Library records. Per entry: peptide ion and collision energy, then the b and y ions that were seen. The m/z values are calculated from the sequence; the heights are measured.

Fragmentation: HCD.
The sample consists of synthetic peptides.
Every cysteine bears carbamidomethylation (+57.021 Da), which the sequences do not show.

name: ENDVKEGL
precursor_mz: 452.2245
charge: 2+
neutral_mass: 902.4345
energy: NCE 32
ions:
  132.102: 31  # y1
  189.123: 16  # y2
  244.093: 3  # b2
  318.166: 4  # y3
  359.120: 4  # b3
  446.261: 100  # y4
  545.329: 24  # y5
  586.283: 2  # b5
  660.356: 21  # y6
  774.399: 4  # y7

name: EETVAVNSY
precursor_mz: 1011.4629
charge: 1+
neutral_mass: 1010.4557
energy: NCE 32
ions:
  182.081: 5  # y1
  259.092: 52  # b2
  269.113: 25  # y2
  360.140: 93  # b3
  383.156: 18  # y3
  459.209: 48  # b4
  530.246: 100  # b5
  553.262: 7  # y5
  629.314: 16  # b6
  652.330: 2  # y6
  830.389: 3  # b8

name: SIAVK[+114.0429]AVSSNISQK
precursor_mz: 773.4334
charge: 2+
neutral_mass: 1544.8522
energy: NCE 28
ions:
  147.113: 6  # y1
  201.123: 16  # b2
  272.160: 54  # b3
  275.171: 3  # y2
  362.203: 27  # y3
  371.229: 14  # b4
  475.287: 4  # y4
  588.323: 44  # y10^2
  589.330: 5  # y5
  613.367: 15  # b5
  637.857: 44  # y11^2
  673.375: 47  # y12^2
  676.362: 17  # y6
  684.404: 12  # b6
  763.394: 59  # y7
  783.472: 15  # b7
  862.463: 51  # y8
  870.504: 5  # b8
  933.500: 100  # y9
  1175.638: 59  # y10
  1184.663: 8  # b11
  1274.706: 10  # y11
  1345.743: 10  # y12

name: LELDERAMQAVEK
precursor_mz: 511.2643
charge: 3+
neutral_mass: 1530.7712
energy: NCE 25
ions:
  147.113: 2  # y1
  243.134: 28  # b2
  276.155: 2  # y2
  466.753: 1  # y8^2
  471.245: 1  # b4
  531.274: 24  # y9^2
  588.788: 16  # y10^2
  645.330: 100  # y11^2
  709.851: 36  # y12^2

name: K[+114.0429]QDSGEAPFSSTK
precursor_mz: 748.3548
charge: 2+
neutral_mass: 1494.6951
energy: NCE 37
ions:
  147.113: 15  # y1
  248.160: 18  # y2
  335.193: 23  # y3
  371.204: 11  # b2
  422.225: 32  # y4
  462.227: 2  # y9^2
  486.231: 8  # b3
  569.293: 9  # y5
  573.263: 4  # b4
  666.346: 100  # y6
  737.383: 31  # y7
  759.327: 4  # b6
  830.364: 15  # b7
  866.425: 5  # y8
  923.447: 15  # y9
  1010.479: 21  # y10
  1125.506: 34  # y11
  1253.564: 10  # y12

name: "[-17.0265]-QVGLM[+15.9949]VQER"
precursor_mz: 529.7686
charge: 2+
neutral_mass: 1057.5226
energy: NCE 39
ions:
  175.119: 57  # y1
  211.108: 18  # b2
  268.129: 6  # b3
  304.162: 28  # y2
  339.666: 2  # y5^2
  381.213: 39  # b4
  432.220: 59  # y3
  528.249: 9  # b5
  531.289: 100  # y4
  678.324: 43  # y5
  848.429: 2  # y7

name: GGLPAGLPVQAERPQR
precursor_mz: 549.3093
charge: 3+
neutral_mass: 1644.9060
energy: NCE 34
ions:
  175.119: 8  # y1
  228.134: 6  # b3
  325.187: 3  # b4
  396.224: 2  # b5
  400.230: 5  # y3
  442.738: 1  # y7^2
  492.273: 2  # y8^2
  540.799: 82  # y9^2
  556.331: 3  # y4
  597.341: 6  # y10^2
  625.852: 84  # y11^2
  661.370: 82  # y12^2
  709.897: 100  # y13^2
  756.411: 1  # y6
  1080.591: 3  # y9

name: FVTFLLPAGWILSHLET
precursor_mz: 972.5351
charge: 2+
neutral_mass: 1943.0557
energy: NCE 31
ions:
  247.144: 23  # b2
  348.192: 31  # b3
  495.260: 14  # b4
  499.251: 18  # y4
  586.283: 18  # y5
  608.344: 23  # b5
  612.325: 5  # y11^2
  699.367: 20  # y6
  721.428: 8  # b6
  725.409: 8  # y13^2
  812.451: 6  # y7
  998.531: 3  # y8
  1055.552: 9  # y9
  1126.589: 4  # y10
  1223.642: 100  # y11
  1336.726: 22  # y12
  1449.810: 7  # y13

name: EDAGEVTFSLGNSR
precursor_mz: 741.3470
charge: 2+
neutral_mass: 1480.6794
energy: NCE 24
ions:
  175.119: 2  # y1
  245.077: 8  # b2
  262.151: 4  # y2
  316.114: 8  # b3
  373.135: 8  # b4
  376.194: 5  # y3
  433.215: 24  # y4
  502.178: 20  # b5
  546.299: 11  # y5
  601.246: 16  # b6
  619.312: 6  # y12^2
  633.331: 39  # y6
  676.826: 1  # y13^2
  702.294: 7  # b7
  780.400: 39  # y7
  849.362: 4  # b8
  881.448: 100  # y8
  936.395: 2  # b9
  980.516: 53  # y9
  1049.479: 1  # b10
  1109.559: 7  # y10
  1166.580: 17  # y11
  1237.617: 6  # y12

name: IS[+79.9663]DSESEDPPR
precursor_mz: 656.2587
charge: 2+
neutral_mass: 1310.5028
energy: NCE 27
ions:
  175.119: 7  # y1
  272.172: 3  # y2
  281.090: 4  # b2
  369.224: 100  # y3
  484.251: 8  # y4
  613.294: 4  # y5
  700.326: 20  # y6
  829.369: 7  # y7
  916.401: 10  # y8
  943.293: 2  # b8
  1031.428: 8  # y9
  1198.426: 6  # y10

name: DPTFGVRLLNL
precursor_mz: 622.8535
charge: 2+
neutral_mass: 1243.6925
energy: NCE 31
ions:
  132.102: 11  # y1
  213.087: 20  # b2
  246.145: 20  # y2
  314.135: 47  # b3
  359.229: 3  # y3
  387.201: 4  # b7^2
  443.743: 3  # b8^2
  461.203: 5  # b4
  500.285: 7  # b9^2
  565.340: 14  # y10^2
  628.414: 16  # y5
  727.482: 13  # y6
  784.504: 100  # y7
  886.478: 9  # b8
  931.572: 85  # y8
  999.562: 22  # b9
  1032.620: 41  # y9
  1113.605: 8  # b10

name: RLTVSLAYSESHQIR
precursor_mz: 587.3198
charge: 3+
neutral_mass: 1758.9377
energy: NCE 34
ions:
  175.119: 29  # y1
  277.164: 16  # y4^2
  288.203: 13  # y2
  320.680: 18  # y5^2
  335.716: 2  # b6^2
  371.240: 7  # b3
  385.201: 6  # y6^2
  416.262: 25  # y3
  428.717: 21  # y7^2
  470.309: 10  # b4
  510.249: 23  # y8^2
  545.767: 5  # y9^2
  553.320: 31  # y4
  557.341: 47  # b5
  640.353: 59  # y5
  670.425: 73  # b6
  672.849: 2  # b12^2
  736.878: 6  # b13^2
  741.462: 100  # b7
  769.395: 52  # y6
  856.427: 84  # y7
  904.525: 18  # b8
  991.557: 5  # b9
  1019.490: 38  # y8
  1090.528: 15  # y9
  1120.600: 5  # b10
  1207.632: 6  # b11